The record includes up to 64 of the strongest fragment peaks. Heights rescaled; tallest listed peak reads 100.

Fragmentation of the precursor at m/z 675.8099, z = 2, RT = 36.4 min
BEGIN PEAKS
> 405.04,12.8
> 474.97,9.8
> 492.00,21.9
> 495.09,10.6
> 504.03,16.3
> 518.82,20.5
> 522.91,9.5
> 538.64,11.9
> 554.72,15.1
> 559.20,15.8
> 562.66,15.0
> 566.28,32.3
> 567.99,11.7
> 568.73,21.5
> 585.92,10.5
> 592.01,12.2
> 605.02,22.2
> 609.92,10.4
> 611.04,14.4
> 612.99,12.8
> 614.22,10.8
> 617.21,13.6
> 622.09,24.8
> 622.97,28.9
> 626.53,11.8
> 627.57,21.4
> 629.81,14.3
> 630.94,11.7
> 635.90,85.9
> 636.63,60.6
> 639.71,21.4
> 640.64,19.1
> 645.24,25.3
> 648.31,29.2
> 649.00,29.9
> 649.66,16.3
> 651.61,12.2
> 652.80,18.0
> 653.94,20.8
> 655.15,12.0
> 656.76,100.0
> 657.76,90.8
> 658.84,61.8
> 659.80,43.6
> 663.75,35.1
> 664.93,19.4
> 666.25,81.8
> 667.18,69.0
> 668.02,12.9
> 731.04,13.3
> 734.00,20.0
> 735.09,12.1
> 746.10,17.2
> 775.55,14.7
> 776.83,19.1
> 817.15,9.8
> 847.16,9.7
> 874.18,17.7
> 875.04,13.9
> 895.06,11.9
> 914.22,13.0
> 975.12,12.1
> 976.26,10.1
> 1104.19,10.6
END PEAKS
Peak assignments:
405.04: y3 +EEK
617.21: y5 +LV
Peptide candidates: {"MDETGAELVEEK": 0.90}
Modified residues: none; Theoretical neutral mass: 1349.6021 Da; Explained intensity: 2%; Backbone bonds with an ion: 2 of 11; Neutral mass: 1349.605 Da; Residues whose order the peaks leave open: M1-E7, L8-V9, E10-K12

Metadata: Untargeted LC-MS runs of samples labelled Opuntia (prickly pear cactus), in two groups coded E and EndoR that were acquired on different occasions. Digested with trypsin. The data were collected using CID fragmentation. Fragment masses are of low resolution, good to about 0.5 m/z.